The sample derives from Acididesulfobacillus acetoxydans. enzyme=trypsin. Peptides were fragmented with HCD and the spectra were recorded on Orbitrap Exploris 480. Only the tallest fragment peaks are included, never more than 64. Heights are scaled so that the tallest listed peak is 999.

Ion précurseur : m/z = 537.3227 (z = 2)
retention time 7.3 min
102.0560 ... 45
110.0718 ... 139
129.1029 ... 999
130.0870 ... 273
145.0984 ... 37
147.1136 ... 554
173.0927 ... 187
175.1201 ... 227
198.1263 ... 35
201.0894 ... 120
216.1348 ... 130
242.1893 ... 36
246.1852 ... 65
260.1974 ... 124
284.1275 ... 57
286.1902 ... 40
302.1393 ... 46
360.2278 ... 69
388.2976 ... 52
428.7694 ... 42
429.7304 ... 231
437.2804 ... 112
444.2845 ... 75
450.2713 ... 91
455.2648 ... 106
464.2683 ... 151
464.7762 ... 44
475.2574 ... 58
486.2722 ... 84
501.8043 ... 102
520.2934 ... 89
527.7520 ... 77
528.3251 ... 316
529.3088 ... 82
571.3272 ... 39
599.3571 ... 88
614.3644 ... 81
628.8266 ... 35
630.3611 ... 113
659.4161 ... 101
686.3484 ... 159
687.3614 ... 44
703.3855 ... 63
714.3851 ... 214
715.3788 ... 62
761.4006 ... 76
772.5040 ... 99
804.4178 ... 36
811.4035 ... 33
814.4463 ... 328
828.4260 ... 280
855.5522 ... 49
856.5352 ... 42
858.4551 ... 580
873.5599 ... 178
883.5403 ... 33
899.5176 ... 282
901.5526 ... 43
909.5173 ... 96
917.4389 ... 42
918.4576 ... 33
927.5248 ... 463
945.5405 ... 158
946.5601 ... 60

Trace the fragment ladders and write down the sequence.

The neutral mass is 1072.631 Da for the 2+ precursor at m/z 537.3227.

The y series is read from the C-terminus and starts from water plus a proton (19.018):
y1 147.1136: +128.0958 = K
y2 260.1974: +113.0838 = L/I
y3 388.2976: +128.1002 = K
y5 659.4161: +271.1185 = maybe D + R; order not shown
y6 772.5040: +113.0879 = L/I
y7 873.5599: +101.0559 = T
Last y ion to whole peptide (MH+): 200.08 = maybe A + E, or C + P; order not shown

b ions, from the N-terminus, starting at a proton (1.007):
b2 201.0894: +200.0821 = maybe A + E; order not shown
b3 302.1393: +101.0499 = T
b5 571.3272: +269.1879 = maybe L/I + R; order not shown
b6 686.3484: +115.0212 = D
b7 814.4463: +128.0979 = K
b8 927.5248: +113.0785 = L/I
Interval from the last b ion to the full peptide (MH+ less H2O): 128.10 = K

From b 571.3272, y 659.4161 and the neutral mass: 156.10 = R

Sequence with mass gaps: (200.0821 Da)TLRDKLK. Each L may be isoleucine.

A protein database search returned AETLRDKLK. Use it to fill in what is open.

AE accounts for the 200.0821 gap (calc. 200.080).
Total: 1072.624 Da calculated, 1072.631 Da from the precursor.

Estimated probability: 99%
Identified fragments:
ion	m/z
imm E	102.0560
y1-H2O	129.1029
y1-NH3	130.0870
y1	147.1136
a2	173.0927
b2	201.0894
y2-H2O	242.1893
y2	260.1974
b3-H2O	284.1275
b3	302.1393
y3	388.2976
y7-NH3++	428.7694
y7++	437.2804
b8-H2O++	455.2648
b8++	464.2683
internal TLRD	486.2722
y8++	501.8043
prec-H2O++	528.3251
b5	571.3272
y5	659.4161
b6	686.3484
y6	772.5040
b7	814.4463
y7-H2O	855.5522
y7-NH3	856.5352
y7	873.5599
b8-H2O	909.5173
b8	927.5248